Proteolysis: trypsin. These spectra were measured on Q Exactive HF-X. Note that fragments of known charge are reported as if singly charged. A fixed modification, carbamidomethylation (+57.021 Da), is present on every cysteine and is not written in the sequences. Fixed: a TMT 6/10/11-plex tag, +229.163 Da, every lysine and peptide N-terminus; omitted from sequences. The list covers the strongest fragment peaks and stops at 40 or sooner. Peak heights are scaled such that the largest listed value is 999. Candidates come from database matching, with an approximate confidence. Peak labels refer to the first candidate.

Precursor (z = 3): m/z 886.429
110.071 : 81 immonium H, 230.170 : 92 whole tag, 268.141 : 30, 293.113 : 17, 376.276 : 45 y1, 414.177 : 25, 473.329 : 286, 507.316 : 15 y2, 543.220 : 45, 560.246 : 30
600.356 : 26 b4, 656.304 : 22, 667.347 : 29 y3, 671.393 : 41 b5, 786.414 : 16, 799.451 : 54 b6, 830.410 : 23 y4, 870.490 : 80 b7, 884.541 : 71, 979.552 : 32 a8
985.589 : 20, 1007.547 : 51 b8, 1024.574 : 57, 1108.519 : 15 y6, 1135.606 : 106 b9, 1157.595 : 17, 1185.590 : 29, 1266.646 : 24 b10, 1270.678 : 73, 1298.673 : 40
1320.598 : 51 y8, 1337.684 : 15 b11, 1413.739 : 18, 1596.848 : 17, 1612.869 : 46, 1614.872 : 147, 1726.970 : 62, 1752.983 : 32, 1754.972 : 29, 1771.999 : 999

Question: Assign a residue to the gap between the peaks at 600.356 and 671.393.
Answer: Gap 71.037: alanine (A), residue mass 71.037.

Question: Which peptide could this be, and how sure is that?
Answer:
#1 AVEAAQAHQMAPDMFYCMK (prob. 0.99)

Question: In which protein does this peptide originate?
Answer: Alanine aminotransferase 2 (GPT2, Q8TD30), residues 451 to 469.

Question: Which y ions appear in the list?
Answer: y1, y2, y3, y4, y6 and y8.

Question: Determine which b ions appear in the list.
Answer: b4, b5, b6, b7, b8, b9, b10 and b11.

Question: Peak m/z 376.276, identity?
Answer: That's y1 at m/z 376.276, in other words the last residue (K), charge 1+.